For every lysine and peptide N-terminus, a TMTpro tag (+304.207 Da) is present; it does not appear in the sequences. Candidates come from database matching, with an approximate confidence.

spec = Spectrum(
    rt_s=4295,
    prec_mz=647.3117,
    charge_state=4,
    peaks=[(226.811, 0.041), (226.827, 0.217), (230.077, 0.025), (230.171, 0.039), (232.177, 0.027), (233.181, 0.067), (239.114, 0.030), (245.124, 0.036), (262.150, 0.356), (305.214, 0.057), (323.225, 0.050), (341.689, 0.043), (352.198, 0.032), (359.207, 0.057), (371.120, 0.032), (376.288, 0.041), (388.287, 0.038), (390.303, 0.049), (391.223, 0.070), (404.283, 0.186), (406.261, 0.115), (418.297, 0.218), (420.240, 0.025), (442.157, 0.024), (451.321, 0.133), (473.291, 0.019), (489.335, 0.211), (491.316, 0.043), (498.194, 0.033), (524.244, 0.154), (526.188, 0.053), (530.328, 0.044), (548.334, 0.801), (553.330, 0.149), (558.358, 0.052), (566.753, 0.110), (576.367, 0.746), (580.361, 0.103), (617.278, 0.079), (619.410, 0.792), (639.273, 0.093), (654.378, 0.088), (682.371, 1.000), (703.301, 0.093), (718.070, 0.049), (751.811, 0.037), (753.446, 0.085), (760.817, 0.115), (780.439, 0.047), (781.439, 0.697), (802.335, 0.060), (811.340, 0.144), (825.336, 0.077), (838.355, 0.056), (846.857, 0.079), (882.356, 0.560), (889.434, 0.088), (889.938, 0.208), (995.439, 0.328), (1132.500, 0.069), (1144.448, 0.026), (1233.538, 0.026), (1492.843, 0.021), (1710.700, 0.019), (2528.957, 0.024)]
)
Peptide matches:
  TFEVLATN(deam)GDTHLGGEDFDSR 99%
Modified residues: deamidation on N8
Monoisotopic mass: 2585.2206 Da
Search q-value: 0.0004
Neutral mass: 2585.218 Da
Peaks accounted for:
239.114: int. TH
245.124: y2-NH3+
262.150: y2+
305.214: cleaved tag
352.198: int. THL
406.261: b1+
524.244: y4+
553.330: b2+
566.753: y10++
617.278: y11++
639.273: y5+
654.378: a3+
682.371: b3+
703.301: y13++
751.811: y14-H2O++
753.446: a4+
760.817: y14++
781.439: b4+
802.335: y15-H2O++
811.340: y15++
825.336: y7+
846.857: y16++
882.356: y8+
995.439: y9+
1132.500: y10+
1233.538: y11+

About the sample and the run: Proteins were subjected to digestion with trypsin. The instrument used was Orbitrap Fusion Lumos.